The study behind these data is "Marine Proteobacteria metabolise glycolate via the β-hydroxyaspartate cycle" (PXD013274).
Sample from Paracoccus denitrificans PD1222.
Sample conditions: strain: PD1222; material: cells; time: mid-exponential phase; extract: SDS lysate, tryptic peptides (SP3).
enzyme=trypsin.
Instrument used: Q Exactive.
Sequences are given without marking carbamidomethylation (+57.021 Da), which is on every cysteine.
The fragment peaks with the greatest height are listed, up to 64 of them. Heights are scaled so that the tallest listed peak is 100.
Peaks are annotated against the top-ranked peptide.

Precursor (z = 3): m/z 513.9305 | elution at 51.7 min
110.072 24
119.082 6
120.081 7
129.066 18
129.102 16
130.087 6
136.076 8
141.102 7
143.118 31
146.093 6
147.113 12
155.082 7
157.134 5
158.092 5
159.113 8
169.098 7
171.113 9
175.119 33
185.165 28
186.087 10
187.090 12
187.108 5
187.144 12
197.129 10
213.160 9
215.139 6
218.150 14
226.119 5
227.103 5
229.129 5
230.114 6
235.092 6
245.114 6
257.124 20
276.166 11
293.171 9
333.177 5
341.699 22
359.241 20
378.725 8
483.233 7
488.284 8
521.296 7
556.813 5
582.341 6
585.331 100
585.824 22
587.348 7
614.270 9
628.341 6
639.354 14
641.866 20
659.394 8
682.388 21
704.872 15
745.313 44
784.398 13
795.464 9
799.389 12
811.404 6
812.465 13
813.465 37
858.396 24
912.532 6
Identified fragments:
175.12: y1
359.24: y3
488.28: y4
585.33: y5
293.17: y5(2+)
682.39: y6
341.70: y6(2+)
795.46: y7
639.35: y11(2+)
704.87: y12(2+)
745.31: b6
858.40: b7
158.09: y1-NH3
229.13: y2-NH3
235.09: a2
483.23: int(NRPD)
What it could be: {"MMNRPDLPPEIAR": "near certain"}
Mods: none
Formula: C65H110N20O19S2
Mass error: -0.1 ppm
Matched intensity: 40%
Bond coverage: 8 of 12
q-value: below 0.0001
Protein: Peptide chain release factor 3 (prfC, A1B0I9)
Neutral mass: 1538.770 Da